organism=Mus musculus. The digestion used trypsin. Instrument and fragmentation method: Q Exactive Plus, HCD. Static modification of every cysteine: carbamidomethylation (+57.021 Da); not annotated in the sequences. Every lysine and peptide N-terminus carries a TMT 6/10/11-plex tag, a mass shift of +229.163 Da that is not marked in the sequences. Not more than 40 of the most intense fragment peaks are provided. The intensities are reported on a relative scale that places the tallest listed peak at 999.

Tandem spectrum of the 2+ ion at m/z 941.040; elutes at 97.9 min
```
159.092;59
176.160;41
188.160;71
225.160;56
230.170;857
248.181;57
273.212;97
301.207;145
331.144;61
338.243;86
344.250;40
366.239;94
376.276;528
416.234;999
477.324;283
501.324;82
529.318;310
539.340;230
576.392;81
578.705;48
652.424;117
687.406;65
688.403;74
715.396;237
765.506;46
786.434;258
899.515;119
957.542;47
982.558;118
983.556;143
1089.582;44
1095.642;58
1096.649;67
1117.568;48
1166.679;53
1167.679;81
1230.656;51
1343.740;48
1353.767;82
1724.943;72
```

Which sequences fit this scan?
ADIWALGCLLYK (prob. 0.99)

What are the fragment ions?
376.276 y1
539.340 y2
652.424 y3
765.506 y4
982.558 y6
1095.642 y7
1166.679 y8
301.207 b1
416.234 b2
529.318 b3
715.396 b4
786.434 b5
899.515 b6
273.212 a1
501.324 a3
687.406 a4
331.144 int(LGC)
159.092 Imm-W
230.170 whole tag
983.556 y6 isotope
1096.649 y7 isotope

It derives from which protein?
AP2-associated protein kinase 1 (Aak1, Q3UHJ0), residues 243 to 254 (not unique: other genes encoding it, 1).

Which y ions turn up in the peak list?
y1, y2, y3, y4, y6, y7 and y8.